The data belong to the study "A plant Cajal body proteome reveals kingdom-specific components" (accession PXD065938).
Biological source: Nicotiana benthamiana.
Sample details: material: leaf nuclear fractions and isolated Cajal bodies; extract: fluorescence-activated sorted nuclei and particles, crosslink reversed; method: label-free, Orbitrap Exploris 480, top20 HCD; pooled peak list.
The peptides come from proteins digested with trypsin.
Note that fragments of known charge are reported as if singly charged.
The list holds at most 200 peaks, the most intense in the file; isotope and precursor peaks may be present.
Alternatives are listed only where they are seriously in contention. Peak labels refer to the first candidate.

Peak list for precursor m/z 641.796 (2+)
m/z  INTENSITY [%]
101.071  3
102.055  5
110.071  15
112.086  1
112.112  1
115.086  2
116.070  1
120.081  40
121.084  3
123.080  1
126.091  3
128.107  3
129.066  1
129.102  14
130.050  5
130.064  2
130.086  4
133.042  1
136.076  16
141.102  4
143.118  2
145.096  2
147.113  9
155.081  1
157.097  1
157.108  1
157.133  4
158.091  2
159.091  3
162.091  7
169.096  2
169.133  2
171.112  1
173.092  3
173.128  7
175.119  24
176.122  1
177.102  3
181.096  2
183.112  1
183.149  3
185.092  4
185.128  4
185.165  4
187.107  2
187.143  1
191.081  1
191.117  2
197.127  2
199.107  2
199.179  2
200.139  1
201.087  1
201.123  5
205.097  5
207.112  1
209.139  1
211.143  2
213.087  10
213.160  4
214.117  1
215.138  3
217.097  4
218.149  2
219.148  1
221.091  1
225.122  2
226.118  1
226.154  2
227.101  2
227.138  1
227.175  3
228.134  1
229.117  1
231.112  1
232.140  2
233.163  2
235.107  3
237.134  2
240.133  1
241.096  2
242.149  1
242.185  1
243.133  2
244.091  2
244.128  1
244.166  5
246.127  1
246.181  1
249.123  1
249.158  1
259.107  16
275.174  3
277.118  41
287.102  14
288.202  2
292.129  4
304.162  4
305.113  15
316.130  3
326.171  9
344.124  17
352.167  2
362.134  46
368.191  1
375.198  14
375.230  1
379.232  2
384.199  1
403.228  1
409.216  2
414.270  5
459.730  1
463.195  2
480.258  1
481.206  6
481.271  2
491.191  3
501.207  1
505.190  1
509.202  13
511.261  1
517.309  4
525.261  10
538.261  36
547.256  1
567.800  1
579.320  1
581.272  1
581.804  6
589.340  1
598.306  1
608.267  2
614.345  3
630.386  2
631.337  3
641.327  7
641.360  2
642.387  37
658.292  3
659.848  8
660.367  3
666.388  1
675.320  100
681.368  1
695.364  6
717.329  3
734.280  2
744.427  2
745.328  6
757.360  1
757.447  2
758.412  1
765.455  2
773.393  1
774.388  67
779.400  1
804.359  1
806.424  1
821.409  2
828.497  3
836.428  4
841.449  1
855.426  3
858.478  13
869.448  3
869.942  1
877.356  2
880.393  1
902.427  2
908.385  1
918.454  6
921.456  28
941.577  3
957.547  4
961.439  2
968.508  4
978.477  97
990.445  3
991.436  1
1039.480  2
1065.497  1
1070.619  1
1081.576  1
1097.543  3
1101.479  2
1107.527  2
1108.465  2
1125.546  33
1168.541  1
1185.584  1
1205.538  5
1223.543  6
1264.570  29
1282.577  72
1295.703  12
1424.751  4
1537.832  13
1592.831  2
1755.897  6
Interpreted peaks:
y1: 175.119
y2: 304.162
y3: 375.198
y4: 538.261
y5: 675.320
y6: 774.388
y7: 921.456
y8: 978.477
y9: 1125.546
b2: 305.113
b3: 362.134
b4: 509.202
b5: 608.267
b6: 745.328
b7: 908.385
b9: 1108.465
y1-H2O: 157.108
y1-NH3: 158.091
y5-NH3: 658.292
y6-NH3: 757.360
y9-H2O: 1107.527
b2-H2O: 287.102
b3-H2O: 344.124
b4-H2O: 491.191
a1: 130.050
a2: 277.118
a4: 481.206
a6: 717.329
a7: 880.393
parent: 1282.577
internal-AE-CO: 173.092
internal-FG-CO: 177.102
internal-AE: 201.087
internal-FG: 205.097
internal-YA-CO: 207.112
internal-VH-CO: 209.139
internal-YA: 235.107
internal-VH: 237.134
internal-FGF: 352.167
internal-FVH: 384.199
internal-HYAE: 501.207
E immonium: 102.055
H immonium: 110.071
R-NH3 immonium: 112.086
F immonium: 120.081
Y immonium: 136.076
F immonium iso1: 121.084
y1 iso1: 176.122
Top candidate: [Acetyl]-DFGFVHYAER
Confidence: medium
Precursor neutral mass: 1281.577 Da